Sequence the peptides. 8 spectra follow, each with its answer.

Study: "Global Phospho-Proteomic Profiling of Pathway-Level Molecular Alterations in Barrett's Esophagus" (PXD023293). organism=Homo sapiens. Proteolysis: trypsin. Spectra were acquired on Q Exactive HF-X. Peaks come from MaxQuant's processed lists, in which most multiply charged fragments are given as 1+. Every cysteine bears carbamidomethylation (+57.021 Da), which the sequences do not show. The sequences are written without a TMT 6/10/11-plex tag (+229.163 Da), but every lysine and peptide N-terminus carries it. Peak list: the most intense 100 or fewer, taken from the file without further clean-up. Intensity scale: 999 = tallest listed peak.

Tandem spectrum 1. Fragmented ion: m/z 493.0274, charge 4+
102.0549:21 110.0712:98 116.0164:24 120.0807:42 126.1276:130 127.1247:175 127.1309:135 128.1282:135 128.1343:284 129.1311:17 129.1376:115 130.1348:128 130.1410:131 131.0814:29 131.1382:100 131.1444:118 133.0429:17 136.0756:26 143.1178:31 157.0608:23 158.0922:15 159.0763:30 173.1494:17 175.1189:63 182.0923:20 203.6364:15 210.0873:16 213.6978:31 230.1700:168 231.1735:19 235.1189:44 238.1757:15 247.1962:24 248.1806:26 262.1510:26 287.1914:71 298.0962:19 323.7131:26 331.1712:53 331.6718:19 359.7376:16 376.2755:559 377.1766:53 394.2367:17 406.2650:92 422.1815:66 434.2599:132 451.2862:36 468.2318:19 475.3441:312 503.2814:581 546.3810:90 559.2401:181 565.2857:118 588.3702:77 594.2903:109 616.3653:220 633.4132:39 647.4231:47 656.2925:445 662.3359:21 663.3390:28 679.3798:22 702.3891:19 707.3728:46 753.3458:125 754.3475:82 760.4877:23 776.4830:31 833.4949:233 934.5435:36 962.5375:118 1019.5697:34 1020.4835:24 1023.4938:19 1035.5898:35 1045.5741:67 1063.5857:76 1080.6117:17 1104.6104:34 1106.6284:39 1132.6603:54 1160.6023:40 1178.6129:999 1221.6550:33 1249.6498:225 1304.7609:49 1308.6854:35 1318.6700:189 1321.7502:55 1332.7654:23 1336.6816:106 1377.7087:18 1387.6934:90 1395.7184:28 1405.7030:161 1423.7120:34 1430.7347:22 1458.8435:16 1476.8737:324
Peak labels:
y1: 376.2755
y2: 475.3441
y2++: 238.1757
y3: 546.3810
y4: 633.4132
b2++: 359.7376
b3: 833.4949
b4: 962.5375
b5: 1063.5857
b6: 1178.6129
b7: 1249.6498
b8: 1336.6816
b9: 1423.7120
b5-H2O: 1045.5741
b6-H2O: 1160.6023
b8-H2O: 1318.6700
b9-H2O: 1405.7030
a4: 934.5435
a5: 1035.5898
a7: 1221.6550
a8: 1308.6854
a9: 1395.7184
internal AS-CO: 131.0814
internal AS: 159.0763
imm. E: 102.0549
whole tag: 230.1700
reporter: 126.1276
reporter: 127.1247
reporter: 127.1309
reporter: 128.1282
reporter: 128.1343
reporter: 129.1311
reporter: 129.1376
reporter: 130.1348
reporter: 130.1410
reporter: 131.1382
reporter: 131.1444
whole tag 13C: 231.1735
Matches:
1. KMDETDASSAVK (0.99)
Modifications: only the fixed ones | Species: Homo sapiens

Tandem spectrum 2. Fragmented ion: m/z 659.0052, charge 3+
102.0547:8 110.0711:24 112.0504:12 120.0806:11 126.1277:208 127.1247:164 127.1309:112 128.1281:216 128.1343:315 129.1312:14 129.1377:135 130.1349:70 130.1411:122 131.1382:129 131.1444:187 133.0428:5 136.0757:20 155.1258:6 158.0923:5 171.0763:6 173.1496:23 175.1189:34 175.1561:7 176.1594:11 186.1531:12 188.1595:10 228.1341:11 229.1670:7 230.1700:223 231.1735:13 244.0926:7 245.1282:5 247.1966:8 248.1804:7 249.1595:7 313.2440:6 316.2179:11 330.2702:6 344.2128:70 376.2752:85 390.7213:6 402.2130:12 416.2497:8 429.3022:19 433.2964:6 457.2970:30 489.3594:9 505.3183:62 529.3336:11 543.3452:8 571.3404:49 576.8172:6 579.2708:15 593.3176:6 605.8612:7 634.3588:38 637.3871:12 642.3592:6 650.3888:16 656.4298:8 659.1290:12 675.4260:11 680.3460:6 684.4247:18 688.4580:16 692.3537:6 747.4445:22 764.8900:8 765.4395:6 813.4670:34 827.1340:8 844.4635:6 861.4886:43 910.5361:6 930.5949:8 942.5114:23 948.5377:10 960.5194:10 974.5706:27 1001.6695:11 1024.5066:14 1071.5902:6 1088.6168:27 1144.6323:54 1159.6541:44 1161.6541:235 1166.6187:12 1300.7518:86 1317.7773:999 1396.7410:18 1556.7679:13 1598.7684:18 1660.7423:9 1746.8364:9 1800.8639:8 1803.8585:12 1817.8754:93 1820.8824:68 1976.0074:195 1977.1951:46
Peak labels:
y1: 175.1189
y4: 579.2708
y7: 1166.6187
y11: 1598.7684
b3: 593.3176
b4: 680.3460
b8: 1396.7410
b9: 1556.7679
y1-NH3: 158.0923
y3-NH3: 402.2130
imm. E: 102.0547
imm. F: 120.0806
imm. C(cam): 133.0428
whole tag: 230.1700
reporter: 126.1277
reporter: 127.1247
reporter: 127.1309
reporter: 128.1281
reporter: 128.1343
reporter: 129.1312
reporter: 129.1377
reporter: 130.1349
reporter: 130.1411
reporter: 131.1382
reporter: 131.1444
whole tag 13C: 231.1735
Matches:
1. FSESETKECPFR (0.90)
Modifications: only the fixed ones | Species: Homo sapiens

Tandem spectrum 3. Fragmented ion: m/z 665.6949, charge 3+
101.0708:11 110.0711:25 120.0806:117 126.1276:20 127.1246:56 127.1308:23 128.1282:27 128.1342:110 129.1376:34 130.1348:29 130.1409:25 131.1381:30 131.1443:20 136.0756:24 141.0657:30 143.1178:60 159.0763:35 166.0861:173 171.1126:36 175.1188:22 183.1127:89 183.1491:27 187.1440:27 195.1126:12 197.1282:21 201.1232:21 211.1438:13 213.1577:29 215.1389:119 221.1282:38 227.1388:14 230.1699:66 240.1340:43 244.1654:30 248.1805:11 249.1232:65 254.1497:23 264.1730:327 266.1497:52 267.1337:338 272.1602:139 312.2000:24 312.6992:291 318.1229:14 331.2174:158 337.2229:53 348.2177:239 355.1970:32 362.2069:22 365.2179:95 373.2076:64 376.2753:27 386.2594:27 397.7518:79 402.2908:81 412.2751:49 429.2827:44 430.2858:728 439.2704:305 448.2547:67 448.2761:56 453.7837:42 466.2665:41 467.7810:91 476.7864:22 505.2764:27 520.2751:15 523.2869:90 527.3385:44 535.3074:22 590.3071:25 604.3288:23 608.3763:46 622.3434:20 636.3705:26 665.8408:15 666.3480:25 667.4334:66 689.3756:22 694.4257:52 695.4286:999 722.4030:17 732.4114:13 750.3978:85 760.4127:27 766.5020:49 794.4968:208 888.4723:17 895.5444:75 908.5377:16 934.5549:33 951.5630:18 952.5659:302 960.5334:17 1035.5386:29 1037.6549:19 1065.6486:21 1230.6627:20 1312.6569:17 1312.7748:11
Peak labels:
y1: 175.1188
y5: 590.3071
y6: 689.3756
y7: 760.4127
y8: 888.4723
y9: 1035.5386
b3: 535.3074
b4: 622.3434
b5: 750.3978
b7: 960.5334
y2-NH3: 318.1229
b4-H2O: 604.3288
a5: 722.4030
imm. Q: 101.0708
imm. F: 120.0806
whole tag: 230.1699
reporter: 126.1276
reporter: 127.1246
reporter: 127.1308
reporter: 128.1282
reporter: 128.1342
reporter: 129.1376
reporter: 130.1348
reporter: 130.1409
reporter: 131.1381
reporter: 131.1443
Matches:
1. ASFSQPLFQAVAAICR (0.90)
Modifications: only the fixed ones | Species: Homo sapiens

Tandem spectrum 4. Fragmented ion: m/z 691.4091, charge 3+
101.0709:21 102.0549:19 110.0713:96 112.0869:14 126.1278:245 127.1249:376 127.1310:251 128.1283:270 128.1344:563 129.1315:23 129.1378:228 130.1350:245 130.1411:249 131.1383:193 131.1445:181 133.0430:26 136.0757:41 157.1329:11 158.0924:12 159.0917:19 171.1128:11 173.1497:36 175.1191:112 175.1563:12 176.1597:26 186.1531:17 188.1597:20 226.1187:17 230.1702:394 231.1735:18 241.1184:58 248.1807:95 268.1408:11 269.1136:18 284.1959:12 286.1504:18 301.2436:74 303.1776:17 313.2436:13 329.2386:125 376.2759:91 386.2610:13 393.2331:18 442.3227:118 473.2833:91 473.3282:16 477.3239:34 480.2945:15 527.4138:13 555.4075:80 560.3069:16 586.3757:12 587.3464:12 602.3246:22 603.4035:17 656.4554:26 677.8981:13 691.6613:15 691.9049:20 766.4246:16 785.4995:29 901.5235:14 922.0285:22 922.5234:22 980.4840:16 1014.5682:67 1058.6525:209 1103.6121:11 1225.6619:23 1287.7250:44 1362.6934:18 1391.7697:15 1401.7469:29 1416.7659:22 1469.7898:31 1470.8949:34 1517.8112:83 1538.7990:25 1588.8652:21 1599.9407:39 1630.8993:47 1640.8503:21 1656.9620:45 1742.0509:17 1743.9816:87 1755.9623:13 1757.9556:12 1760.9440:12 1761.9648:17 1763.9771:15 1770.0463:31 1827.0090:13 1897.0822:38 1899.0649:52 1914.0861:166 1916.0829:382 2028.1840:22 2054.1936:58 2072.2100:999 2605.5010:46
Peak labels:
y1: 175.1191
y2: 303.1776
y4: 473.2833
y5: 602.3246
y6++: 480.2945
y7: 1058.6525
y8++: 587.3464
y9: 1287.7250
y10: 1416.7659
y11: 1517.8112
y12: 1630.8993
y13: 1743.9816
b1: 329.2386
b2: 442.3227
b3: 555.4075
b4: 656.4554
b5: 785.4995
b7: 1014.5682
b9: 1470.8949
b10: 1599.9407
b11: 1656.9620
b12: 1770.0463
y1-NH3: 158.0924
y2-NH3: 286.1504
a1: 301.2436
a3: 527.4138
a12: 1742.0509
precursor: 2072.2100
internal VKE: 586.3757
imm. Q: 101.0709
imm. E: 102.0549
imm. R-NH3: 112.0869
whole tag: 230.1702
reporter: 126.1278
reporter: 127.1249
reporter: 127.1310
reporter: 128.1283
reporter: 128.1344
reporter: 129.1315
reporter: 129.1378
reporter: 130.1350
reporter: 130.1411
reporter: 131.1383
reporter: 131.1445
whole tag 13C: 231.1735
Matches:
1. VLITENDVKEGLQR (0.99)
Modifications: only the fixed ones | Species: Homo sapiens

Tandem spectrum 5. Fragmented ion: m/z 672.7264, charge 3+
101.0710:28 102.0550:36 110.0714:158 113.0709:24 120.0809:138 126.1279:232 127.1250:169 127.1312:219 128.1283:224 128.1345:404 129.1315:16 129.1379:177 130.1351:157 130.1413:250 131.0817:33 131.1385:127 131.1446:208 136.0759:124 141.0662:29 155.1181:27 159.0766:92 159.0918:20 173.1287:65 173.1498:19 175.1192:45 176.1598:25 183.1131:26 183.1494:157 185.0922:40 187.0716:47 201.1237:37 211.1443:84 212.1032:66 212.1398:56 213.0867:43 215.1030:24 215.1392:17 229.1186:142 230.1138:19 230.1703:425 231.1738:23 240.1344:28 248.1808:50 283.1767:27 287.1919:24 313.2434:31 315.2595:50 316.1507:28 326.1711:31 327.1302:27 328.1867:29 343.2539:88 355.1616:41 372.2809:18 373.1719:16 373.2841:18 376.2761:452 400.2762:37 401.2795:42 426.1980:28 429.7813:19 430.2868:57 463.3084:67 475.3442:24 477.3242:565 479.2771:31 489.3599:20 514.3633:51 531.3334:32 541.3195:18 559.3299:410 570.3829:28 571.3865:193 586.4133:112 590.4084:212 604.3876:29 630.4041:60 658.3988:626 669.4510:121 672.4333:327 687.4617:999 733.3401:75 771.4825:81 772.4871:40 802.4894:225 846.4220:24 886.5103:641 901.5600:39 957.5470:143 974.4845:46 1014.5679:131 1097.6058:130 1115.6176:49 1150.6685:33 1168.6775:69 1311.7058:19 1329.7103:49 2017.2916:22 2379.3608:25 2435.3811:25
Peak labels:
y1: 376.2761
y2: 477.3242
y3: 590.4084
y4: 687.4617
y5: 802.4894
y6: 901.5600
b1: 343.2539
b2: 430.2868
b3: 559.3299
b4: 658.3988
b5: 771.4825
b6: 886.5103
b7: 957.5470
b8: 1014.5679
b9: 1115.6176
b11: 1329.7103
y3-NH3++: 287.1919
y4-H2O: 669.4510
b3-H2O: 541.3195
b9-H2O: 1097.6058
b11-H2O: 1311.7058
a1: 315.2595
a3: 531.3334
a4: 630.4041
internal GT-CO: 131.0817
internal GT-H2O: 141.0662
internal GT: 159.0766
internal TV-CO: 173.1287
internal TV-H2O: 183.1131
internal PL-CO: 183.1494
internal DP-CO: 185.0922
internal DA: 187.0716
internal TV: 201.1237
internal PL: 211.1443
internal AGT-H2O: 212.1032
internal DP: 213.0867
internal VD: 215.1030
internal LT: 215.1392
internal EV: 229.1186
internal AGT: 230.1138
internal SEV: 316.1507
internal DPL: 326.1711
internal VLD: 328.1867
internal GTVD: 373.1719
imm. E: 102.0550
whole tag: 230.1703
reporter: 126.1279
reporter: 127.1250
reporter: 127.1312
reporter: 128.1283
reporter: 128.1345
reporter: 129.1315
reporter: 129.1379
reporter: 130.1351
reporter: 130.1413
reporter: 131.1385
reporter: 131.1446
whole tag 13C: 231.1738
b5 13C: 772.4871
Matches:
1. ISEVLDAGTVDPLTK (0.99)
Modifications: only the fixed ones | Species: Homo sapiens

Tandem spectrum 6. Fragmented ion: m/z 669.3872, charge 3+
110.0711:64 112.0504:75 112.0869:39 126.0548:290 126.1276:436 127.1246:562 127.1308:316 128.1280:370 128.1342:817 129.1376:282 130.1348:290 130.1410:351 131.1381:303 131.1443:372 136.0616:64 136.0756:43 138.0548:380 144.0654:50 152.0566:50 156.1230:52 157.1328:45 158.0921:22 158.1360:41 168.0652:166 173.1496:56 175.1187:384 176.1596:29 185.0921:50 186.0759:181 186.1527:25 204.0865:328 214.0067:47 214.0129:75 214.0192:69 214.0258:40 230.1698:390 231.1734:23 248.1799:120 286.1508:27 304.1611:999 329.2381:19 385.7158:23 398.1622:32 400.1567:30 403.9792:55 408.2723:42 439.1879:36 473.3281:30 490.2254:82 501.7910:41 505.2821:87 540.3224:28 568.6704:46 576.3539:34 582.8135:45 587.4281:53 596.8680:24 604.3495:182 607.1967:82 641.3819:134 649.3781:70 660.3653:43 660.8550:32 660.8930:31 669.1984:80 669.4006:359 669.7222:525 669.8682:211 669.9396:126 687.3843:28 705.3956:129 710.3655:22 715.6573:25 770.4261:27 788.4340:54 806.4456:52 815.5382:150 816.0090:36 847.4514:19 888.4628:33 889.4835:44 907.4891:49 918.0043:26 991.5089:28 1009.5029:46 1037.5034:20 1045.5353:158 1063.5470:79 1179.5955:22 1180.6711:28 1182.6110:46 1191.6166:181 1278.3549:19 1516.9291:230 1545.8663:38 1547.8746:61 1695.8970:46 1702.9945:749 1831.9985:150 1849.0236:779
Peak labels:
y1: 175.1187
y2: 304.1611
y4: 490.2254
y9: 1191.6166
y11++: 710.3655
b1: 587.4281
b3: 815.5382
b3++: 408.2723
b8: 1516.9291
b10: 1702.9945
y1-NH3: 158.0921
y2-H2O: 286.1508
imm. R-NH3: 112.0869
whole tag: 230.1698
reporter: 126.1276
reporter: 127.1246
reporter: 127.1308
reporter: 128.1280
reporter: 128.1342
reporter: 129.1376
reporter: 130.1348
reporter: 130.1410
reporter: 131.1381
reporter: 131.1443
whole tag 13C: 231.1734
Matches:
1. KLDSAAKDADER (0.90)
Modifications: only the fixed ones | Species: Homo sapiens

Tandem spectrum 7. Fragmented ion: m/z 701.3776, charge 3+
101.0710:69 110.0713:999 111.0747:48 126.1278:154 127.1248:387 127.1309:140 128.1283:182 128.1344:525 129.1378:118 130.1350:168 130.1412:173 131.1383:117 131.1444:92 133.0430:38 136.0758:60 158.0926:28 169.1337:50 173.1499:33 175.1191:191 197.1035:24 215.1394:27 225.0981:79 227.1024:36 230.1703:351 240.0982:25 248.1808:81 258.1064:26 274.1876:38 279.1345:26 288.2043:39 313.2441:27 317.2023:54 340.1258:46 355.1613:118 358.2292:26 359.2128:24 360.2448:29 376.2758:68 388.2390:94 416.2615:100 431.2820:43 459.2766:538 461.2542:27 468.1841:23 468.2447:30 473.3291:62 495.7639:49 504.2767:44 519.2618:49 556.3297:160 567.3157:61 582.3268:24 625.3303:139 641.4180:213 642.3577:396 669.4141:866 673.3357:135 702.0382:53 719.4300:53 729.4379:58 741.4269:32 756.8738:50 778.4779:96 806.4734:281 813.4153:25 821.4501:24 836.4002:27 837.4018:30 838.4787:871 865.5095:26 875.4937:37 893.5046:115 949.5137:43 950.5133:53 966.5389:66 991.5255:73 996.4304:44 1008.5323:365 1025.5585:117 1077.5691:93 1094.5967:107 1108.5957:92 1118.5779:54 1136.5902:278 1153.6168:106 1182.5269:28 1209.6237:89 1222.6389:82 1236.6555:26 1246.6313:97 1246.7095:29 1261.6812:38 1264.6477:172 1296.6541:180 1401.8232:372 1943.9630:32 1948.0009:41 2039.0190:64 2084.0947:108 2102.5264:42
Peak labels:
y1: 175.1191
y2: 288.2043
y3: 416.2615
y5: 642.3577
y6: 741.4269
y7: 838.4787
y8: 966.5389
y9: 1094.5967
y10: 1209.6237
y11: 1296.6541
b1: 317.2023
b2: 388.2390
b3: 459.2766
b4: 556.3297
b5: 669.4141
b6: 806.4734
b7: 893.5046
b8: 1008.5323
b9: 1136.5902
b10: 1264.6477
y1-NH3: 158.0926
y5-NH3: 625.3303
y7-NH3: 821.4501
y8-NH3: 949.5137
y9-NH3: 1077.5691
b7-H2O: 875.4937
b8-H2O++: 495.7639
b9-H2O: 1118.5779
b10-H2O: 1246.6313
a2: 360.2448
a3: 431.2820
a5: 641.4180
a6: 778.4779
a7: 865.5095
a9: 1108.5957
a10: 1236.6555
internal HS-CO: 197.1035
internal HS: 225.0981
internal PE: 227.1024
internal EQ-H2O: 240.0982
internal EQ: 258.1064
internal HSD: 340.1258
internal PEQ: 355.1613
internal HSDQ: 468.1841
internal PEQL: 468.2447
imm. Q: 101.0710
imm. H: 110.0713
whole tag: 230.1703
reporter: 126.1278
reporter: 127.1248
reporter: 127.1309
reporter: 128.1283
reporter: 128.1344
reporter: 129.1378
reporter: 130.1350
reporter: 130.1412
reporter: 131.1383
reporter: 131.1444
imm. H 13C: 111.0747
Matches:
1. SAAPLHSDQQPVPEQLR (0.99)
Modifications: only the fixed ones | Species: Homo sapiens

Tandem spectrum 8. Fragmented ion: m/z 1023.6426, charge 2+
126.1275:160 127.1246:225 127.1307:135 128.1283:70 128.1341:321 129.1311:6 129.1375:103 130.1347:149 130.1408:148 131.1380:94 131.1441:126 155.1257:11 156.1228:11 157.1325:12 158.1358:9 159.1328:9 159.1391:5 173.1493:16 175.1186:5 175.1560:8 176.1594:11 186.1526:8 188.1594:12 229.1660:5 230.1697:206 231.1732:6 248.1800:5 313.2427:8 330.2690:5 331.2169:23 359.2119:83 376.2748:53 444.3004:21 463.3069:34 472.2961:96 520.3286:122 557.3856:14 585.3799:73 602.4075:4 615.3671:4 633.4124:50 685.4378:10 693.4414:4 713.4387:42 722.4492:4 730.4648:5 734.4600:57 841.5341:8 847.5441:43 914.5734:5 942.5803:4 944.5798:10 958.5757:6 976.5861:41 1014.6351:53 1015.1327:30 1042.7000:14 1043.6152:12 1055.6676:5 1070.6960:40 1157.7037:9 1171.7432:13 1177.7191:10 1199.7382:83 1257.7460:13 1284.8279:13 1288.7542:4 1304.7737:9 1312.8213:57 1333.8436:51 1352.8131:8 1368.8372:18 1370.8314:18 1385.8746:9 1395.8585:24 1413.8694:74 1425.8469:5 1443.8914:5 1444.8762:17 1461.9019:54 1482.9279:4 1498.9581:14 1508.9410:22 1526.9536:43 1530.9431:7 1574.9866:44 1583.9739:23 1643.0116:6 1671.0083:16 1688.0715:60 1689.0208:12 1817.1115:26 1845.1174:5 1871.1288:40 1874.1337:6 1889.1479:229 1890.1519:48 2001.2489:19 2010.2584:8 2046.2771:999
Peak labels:
y1: 376.2748
y2: 463.3069
y3: 520.3286
y4: 633.4124
y5: 734.4600
y6: 847.5441
y7: 976.5861
y8: 1333.8436
y9: 1461.9019
y10: 1574.9866
y11: 1688.0715
b1: 359.2119
b2: 472.2961
b3: 585.3799
b4: 713.4387
b5: 1070.6960
b6: 1199.7382
b7: 1312.8213
b8: 1413.8694
b9: 1526.9536
b10: 1583.9739
b11: 1671.0083
y7-H2O: 958.5757
y9-H2O: 1443.8914
y9-NH3: 1444.8762
y9-H2O++: 722.4492
b8-H2O: 1395.8585
b9-H2O: 1508.9410
a1: 331.2169
a2: 444.3004
a3: 557.3856
a5: 1042.7000
a6: 1171.7432
a7: 1284.8279
a8: 1385.8746
a9: 1498.9581
a11: 1643.0116
precursor-H2O++: 1014.6351
precursor: 2046.2771
internal QKE: 615.3671
whole tag: 230.1697
reporter: 126.1275
reporter: 127.1246
reporter: 127.1307
reporter: 128.1283
reporter: 128.1341
reporter: 129.1311
reporter: 129.1375
reporter: 130.1347
reporter: 130.1408
reporter: 131.1380
reporter: 131.1441
whole tag 13C: 231.1732
precursor-H2O++ 13C: 1015.1327
Matches:
1. ELIQKELTIGSK (0.99)
Modifications: only the fixed ones | Species: Homo sapiens